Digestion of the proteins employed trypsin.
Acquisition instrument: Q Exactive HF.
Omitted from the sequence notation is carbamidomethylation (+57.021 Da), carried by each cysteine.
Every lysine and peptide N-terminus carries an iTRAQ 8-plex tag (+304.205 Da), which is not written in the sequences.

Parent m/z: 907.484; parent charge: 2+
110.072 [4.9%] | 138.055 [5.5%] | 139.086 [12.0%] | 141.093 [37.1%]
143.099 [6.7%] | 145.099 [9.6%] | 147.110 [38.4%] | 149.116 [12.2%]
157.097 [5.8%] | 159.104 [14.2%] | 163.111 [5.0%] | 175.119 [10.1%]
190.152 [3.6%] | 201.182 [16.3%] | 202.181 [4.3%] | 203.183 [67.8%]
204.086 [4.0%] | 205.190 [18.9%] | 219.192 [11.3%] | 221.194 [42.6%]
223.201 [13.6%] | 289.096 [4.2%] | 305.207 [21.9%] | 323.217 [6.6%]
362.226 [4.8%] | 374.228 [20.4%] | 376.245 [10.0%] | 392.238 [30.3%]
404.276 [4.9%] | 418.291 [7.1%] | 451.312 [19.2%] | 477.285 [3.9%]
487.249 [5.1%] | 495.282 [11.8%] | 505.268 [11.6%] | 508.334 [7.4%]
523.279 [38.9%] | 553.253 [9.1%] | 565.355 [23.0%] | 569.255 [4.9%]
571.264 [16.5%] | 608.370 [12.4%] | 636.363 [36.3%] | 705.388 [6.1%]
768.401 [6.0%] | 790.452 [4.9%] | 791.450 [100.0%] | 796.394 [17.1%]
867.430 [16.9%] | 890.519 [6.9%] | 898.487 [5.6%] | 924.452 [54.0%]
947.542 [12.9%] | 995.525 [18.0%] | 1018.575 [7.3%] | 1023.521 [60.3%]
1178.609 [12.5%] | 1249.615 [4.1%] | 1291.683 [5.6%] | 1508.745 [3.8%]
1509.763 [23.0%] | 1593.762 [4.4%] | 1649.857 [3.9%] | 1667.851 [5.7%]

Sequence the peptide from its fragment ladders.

The precursor m/z of 907.484 at charge 2+ translates to a neutral mass of 1812.953 Da.

Beginning at water plus a proton (19.018), read the y ions from the C-terminus:
y1 451.312: +432.294 = K(+304.21)
y2 508.334: +57.022 = G
y3 565.355: +57.021 = G
y5 791.450: +226.095 = a gap (could be E + P, in either order)
y6 890.519: +99.069 = V
y7 947.542: +57.023 = G
y8 1018.575: +71.033 = A
y9 1178.609: +160.034 = C(+57.02)
y10 1291.683: +113.074 = L/I
MH+ - last y ion: 522.28 = a gap (could be A + M(+15.99), or M + S, after taking off the terminal +304.21, in either order)

b ladder from the N-terminus, baseline proton = 1.007:
b1 392.238: +391.231 = S with the terminal +304.21
b2 523.279: +131.041 = M
b3 636.363: +113.084 = L/I
b4 796.394: +160.031 = C(+57.02)
b5 867.430: +71.036 = A
b6 924.452: +57.022 = G
b7 1023.521: +99.069 = V
b9 1249.615: +226.094 = a gap (could be E + P, in either order)
MH+ minus water minus the last b ion: 546.34 = a gap (could be K(+304.21) + N, in either order)

That gives SMLCAGV[226.094]GGK; these steps do not settle the rest. Any L could be I.

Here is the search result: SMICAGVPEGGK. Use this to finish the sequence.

226.094: PE, 226.095 by calculation
Its calculated mass is 1812.969 Da, and the precursor gives 1812.953.

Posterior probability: 99%
Annotated peaks:
* 451.312 = y1
* 508.334 = y2
* 565.355 = y3
* 791.450 = y5
* 890.519 = y6
* 947.542 = y7
* 1018.575 = y8
* 1178.609 = y9
* 1291.683 = y10
* 392.238 = b1
* 523.279 = b2
* 636.363 = b3
* 796.394 = b4
* 867.430 = b5
* 924.452 = b6
* 1023.521 = b7
* 1249.615 = b9
* 505.268 = b2-H2O
* 495.282 = a2
* 608.370 = a3
* 768.401 = a4
* 995.525 = a7
* 898.487 = precursor-H2O^2
* 157.097 = int. GV
* 289.096 = int. CAG